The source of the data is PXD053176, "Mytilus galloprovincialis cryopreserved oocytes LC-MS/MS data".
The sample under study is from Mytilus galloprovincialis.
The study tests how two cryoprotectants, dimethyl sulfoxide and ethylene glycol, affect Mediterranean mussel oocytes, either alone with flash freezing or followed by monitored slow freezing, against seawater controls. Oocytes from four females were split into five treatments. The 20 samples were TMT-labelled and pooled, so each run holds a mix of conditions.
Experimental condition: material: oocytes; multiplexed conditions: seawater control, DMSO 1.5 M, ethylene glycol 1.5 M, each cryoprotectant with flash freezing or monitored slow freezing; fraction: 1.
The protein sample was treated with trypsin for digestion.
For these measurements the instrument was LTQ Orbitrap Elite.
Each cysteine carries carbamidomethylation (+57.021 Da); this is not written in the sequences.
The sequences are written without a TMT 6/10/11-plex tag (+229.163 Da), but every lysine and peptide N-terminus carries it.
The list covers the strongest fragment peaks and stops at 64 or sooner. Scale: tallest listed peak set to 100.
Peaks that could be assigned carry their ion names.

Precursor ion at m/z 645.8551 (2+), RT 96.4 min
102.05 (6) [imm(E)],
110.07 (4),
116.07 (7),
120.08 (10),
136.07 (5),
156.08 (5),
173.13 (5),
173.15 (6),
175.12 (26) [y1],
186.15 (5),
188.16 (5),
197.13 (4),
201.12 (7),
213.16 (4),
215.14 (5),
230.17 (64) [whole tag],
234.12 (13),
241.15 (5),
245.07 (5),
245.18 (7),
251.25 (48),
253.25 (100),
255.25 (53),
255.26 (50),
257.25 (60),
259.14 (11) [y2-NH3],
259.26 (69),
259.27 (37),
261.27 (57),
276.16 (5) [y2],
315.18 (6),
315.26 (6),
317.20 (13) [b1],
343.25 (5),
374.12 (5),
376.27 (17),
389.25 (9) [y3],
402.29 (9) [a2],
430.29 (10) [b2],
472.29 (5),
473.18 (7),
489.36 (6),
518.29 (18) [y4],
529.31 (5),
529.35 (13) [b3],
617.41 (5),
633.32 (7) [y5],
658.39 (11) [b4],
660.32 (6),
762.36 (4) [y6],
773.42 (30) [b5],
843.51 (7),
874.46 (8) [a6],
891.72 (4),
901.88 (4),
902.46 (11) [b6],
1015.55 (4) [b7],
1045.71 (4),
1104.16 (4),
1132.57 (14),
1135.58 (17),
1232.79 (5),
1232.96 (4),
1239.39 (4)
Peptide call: SLVEDEITR (99%)
Error: -5.7 ppm
Backbone bonds with an ion: 8 of 8
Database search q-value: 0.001
Organism: Mytilus galloprovincialis
Neutral mass: 1289.696 Da
Residues whose order the peaks leave open: none